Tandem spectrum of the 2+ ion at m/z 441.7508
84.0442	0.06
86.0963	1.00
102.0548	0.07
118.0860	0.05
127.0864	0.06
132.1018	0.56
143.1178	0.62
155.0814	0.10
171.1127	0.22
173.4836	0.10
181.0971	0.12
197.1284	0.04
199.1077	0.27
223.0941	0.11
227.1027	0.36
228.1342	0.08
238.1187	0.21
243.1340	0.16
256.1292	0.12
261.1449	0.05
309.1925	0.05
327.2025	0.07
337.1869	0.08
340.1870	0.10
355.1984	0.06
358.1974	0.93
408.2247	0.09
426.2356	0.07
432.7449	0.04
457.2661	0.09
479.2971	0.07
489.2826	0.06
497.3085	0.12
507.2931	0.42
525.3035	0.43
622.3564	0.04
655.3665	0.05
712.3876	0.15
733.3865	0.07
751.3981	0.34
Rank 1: GLGPTVPEL
Estimated confidence: very strong
Modified residues: none
Molecular formula: C40H67N9O13
Monoisotopic mass: 881.4858 Da
Precursor error: +1.4 ppm
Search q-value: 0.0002
From protein: Isochorismatase domain-containing protein 2 (ISOC2, Q96AB3)
Location: 64-72
Organism: Homo sapiens
Neutral mass: 881.487 Da
Order not fixed by the main ion series: G1-L2, P4-T5
Marked peaks: 132.1018 y1 +L, 261.1449 y2 +E, 358.1974 y3 +P, 457.2661 y4 +V, 655.3665 y6 +PT, 712.3876 y7 +G, 171.1127 b2 +GL, 228.1342 b3 +G, 426.2356 b5 +PT, 525.3035 b6 +V, 622.3564 b7 +P, 751.3981 b8 +E, 243.1340 y2-H2O, 340.1870 y3-H2O, 408.2247 b5-H2O, 507.2931 b6-H2O, 733.3865 b8-H2O, 143.1178 a2, 497.3085 a6, 432.7449 precursor-H2O(2+), 127.0864 int GP-CO, 155.0814 int GP, 181.0971 int PT-H2O, 197.1284 int VP, 199.1077 int PT, 227.1027 int PE, 238.1187 int GPT-H2O, 256.1292 int GPT, 355.1984 int GPTV, 84.0442 imm E-H2O, 86.0963 imm L/I, 102.0548 imm E

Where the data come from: The biological source of the sample is Homo sapiens. Recorded for this sample: run type: fraction series; strain: SK-N-MC expressing HLA-A*02:01; material: cells; health: Ewing sarcoma; treatment: interferon gamma; dose: 100 IU/mL; time: 24 h; extract: HLA class I peptides (bb7.2 immunoprecipitation); fraction: 2. Peptides analyzed as is, no protease digest. MS2 spectra: HCD, acquired on Orbitrap Fusion.